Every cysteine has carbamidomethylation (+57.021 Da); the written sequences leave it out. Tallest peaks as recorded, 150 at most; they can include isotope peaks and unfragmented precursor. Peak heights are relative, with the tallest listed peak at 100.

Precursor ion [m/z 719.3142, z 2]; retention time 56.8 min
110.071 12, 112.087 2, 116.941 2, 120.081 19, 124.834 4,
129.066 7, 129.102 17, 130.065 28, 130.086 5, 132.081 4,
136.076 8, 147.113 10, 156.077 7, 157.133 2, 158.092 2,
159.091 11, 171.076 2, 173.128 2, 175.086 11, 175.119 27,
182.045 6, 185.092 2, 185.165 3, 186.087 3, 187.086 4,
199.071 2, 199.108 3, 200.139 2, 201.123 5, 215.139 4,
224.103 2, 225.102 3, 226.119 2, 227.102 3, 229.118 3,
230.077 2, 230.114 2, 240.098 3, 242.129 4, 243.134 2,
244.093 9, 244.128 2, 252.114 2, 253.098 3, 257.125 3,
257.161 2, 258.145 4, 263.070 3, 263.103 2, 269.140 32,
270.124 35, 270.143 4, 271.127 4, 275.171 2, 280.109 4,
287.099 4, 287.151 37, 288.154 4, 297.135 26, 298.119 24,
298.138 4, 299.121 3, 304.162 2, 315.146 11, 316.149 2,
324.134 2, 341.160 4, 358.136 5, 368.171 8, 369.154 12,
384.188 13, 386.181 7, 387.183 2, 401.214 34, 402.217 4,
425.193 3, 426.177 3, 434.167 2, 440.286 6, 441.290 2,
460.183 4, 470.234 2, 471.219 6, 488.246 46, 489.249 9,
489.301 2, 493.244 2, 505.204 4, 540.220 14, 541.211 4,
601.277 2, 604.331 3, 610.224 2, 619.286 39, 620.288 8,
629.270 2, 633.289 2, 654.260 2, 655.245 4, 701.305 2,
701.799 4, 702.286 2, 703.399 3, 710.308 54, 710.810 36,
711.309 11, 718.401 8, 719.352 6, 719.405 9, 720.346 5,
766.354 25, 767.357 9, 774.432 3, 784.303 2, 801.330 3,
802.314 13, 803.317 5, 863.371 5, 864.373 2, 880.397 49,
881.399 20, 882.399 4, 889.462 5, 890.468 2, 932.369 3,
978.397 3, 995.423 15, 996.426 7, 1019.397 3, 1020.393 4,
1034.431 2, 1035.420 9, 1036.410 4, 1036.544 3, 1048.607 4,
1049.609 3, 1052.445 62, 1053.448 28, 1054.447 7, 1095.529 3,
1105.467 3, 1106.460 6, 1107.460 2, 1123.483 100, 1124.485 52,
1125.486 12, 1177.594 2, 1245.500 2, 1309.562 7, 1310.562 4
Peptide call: QWAGDNFMSPER 99%
Mods: none
Chemical formula: C62H88N18O20S
Calculated mass: 1436.6143 Da
Share of listed intensity explained: 72%
Bond coverage: 11 of 11
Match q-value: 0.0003
Residues whose order the peaks leave open: none
Peak labels: y1+ = 175.119, y2+ = 304.162, y3+ = 401.214, y4+ = 488.246, y5+ = 619.286, y6+ = 766.354, y7+ = 880.397, y8+ = 995.423, y9+ = 1052.445, y10+ = 1123.483, y11+ = 1309.562, b2+ = 315.146, b3+ = 386.181, y1-NH3+ = 158.092, y3-NH3+ = 384.188, y4-H2O+ = 470.234, y4-NH3+ = 471.219, y5-H2O+ = 601.277, y7-NH3+ = 863.371, y8-NH3+ = 978.397, y9-H2O+ = 1034.431, y9-NH3+ = 1035.420, y10-H2O+ = 1105.467, y10-NH3+ = 1106.460, b2-H2O+ = 297.135, b2-NH3+ = 298.119, b3-H2O+ = 368.171, b3-NH3+ = 369.154, b4-H2O+ = 425.193, b4-NH3+ = 426.177, b5-H2O+ = 540.220, b6-H2O+ = 654.260, b6-NH3+ = 655.245, b7-H2O+ = 801.330, b7-NH3+ = 802.314, b8-H2O+ = 932.369, b9-H2O+ = 1019.397, b9-NH3+ = 1020.393, b11-H2O+ = 1245.500, a2+ = 287.151, parent-H2O++ = 710.308, int AG = 129.066, int SP = 185.092, int PE-CO = 199.108, int PE = 227.102, int DN = 230.077, int AGD = 244.093, int GDN = 287.099, int AGDN = 358.136, int GDNF = 434.167, immonium R-NH3 = 112.087, immonium F = 120.081, immonium W = 159.091, a2+ iso1 = 288.154, b2-H2O+ iso1 = 298.138, b2-NH3+ iso1 = 299.121, b2+ iso1 = 316.149, b3+ iso1 = 387.183, y3+ iso1 = 402.217, y4+ iso1 = 489.249, y5+ iso1 = 620.288, parent-H2O++ iso1 = 710.810, parent-H2O++ iso2 = 711.309, y6+ iso1 = 767.357, b7-NH3+ iso1 = 803.317, y7-NH3+ iso1 = 864.373, y7+ iso1 = 881.399, y7+ iso2 = 882.399, y8+ iso1 = 996.426, y9+ iso1 = 1053.448, y9+ iso2 = 1054.447, y10-NH3+ iso1 = 1107.460, y10+ iso1 = 1124.485, y10+ iso2 = 1125.486, y11+ iso1 = 1310.562

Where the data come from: Digested with trypsin. Mass spectrometer: Orbitrap Exploris 480. Fragmentation method: HCD.